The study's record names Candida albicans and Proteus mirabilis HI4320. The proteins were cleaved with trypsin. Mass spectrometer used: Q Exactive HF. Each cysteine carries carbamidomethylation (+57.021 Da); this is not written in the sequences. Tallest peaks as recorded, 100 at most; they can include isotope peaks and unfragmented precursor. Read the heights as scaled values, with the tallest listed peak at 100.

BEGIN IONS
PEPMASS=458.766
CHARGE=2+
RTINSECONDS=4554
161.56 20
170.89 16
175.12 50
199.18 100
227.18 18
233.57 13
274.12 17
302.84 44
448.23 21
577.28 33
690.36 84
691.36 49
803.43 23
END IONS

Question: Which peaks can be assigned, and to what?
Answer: y1 (175.12); a2 (199.18); b2 (227.18); int SW (274.12); y3 (448.23); y4 (577.28); y5 (690.36); y5 13C (691.36); y6 (803.43)

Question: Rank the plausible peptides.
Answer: LILESWR 0.99

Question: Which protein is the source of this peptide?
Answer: RNA polymerase-binding transcription factor DksA (dksA, B4EUD7, Proteus mirabilis), residues 42 to 48.

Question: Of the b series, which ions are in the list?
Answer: b2.